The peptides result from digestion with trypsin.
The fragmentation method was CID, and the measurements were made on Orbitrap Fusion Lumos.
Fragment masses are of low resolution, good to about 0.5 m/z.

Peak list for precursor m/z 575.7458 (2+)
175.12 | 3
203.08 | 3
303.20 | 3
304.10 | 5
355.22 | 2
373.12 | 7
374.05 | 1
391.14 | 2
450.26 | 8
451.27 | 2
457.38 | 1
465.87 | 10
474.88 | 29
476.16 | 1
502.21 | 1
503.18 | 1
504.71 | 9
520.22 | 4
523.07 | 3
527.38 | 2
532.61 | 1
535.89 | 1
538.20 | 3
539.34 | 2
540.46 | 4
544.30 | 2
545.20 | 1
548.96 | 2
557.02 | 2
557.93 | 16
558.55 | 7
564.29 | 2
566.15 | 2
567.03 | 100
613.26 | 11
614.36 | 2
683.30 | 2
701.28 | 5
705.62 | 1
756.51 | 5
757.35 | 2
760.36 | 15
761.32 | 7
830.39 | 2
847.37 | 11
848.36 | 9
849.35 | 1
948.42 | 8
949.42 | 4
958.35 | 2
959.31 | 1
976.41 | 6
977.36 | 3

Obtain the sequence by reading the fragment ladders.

At charge 2+, a precursor m/z of 575.7458 gives a neutral mass of 1149.477 Da.

y series read C-terminus first; origin at water plus a proton (19.018):
y2 303.20: +284.18 = a gap, perhaps F + H, or H + M(+15.99), or K/Q + R
y3 450.26: +147.06 = F
y4 613.26: +163.00 = tentatively Y
y5 760.36: +147.10 = F
y6 847.37: +87.01 = S
Last y -> MH+ (whole peptide): 303.11 = a gap, perhaps F + R, or M(+15.99) + R

b series read N-terminus first; origin at a proton (1.007):
b2 203.08: +202.07 = a gap, perhaps A + M, or C + V, or D + S, or T + T
b3 304.10: +101.02 = T
b4 391.14: +87.04 = S
b5 538.20: +147.06 = F
b6 701.28: +163.08 = tentatively Y
b7 848.36: +147.08 = F
b8 976.41: +128.05 = K/Q
Between the last b ion and the whole peptide (MH+ - H2O): 156.06 = R

Putting the steps together: {202.07}TSF{163.08}F(K/Q)R. This is not a full sequence.

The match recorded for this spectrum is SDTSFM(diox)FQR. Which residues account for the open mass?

SD weighs 202.059, for the gap of 202.07.
M(diox) weighs 163.030, for the gap of 163.08.
Its calculated mass is 1149.476 Da, and the precursor gives 1149.477.

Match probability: 90%
Peak annotations:
203.08,b(2)
303.20,y(2)
304.10,b(3)
373.12,b(4)-18
374.05,b(4)-18 13C
391.14,b(4)
450.26,y(3)
451.27,y(3) 13C
465.87,y(7)-18(2+)
474.88,y(7)(2+)
520.22,b(5)-18
538.20,b(5)
567.03,prec-18(2+)
613.26,y(4)
614.36,y(4) 13C
683.30,b(6)-18
701.28,b(6)
760.36,y(5)
761.32,y(5) 13C
847.37,y(6)
848.36,b(7)
849.35,b(7) 13C
976.41,b(8)
977.36,b(8) 13C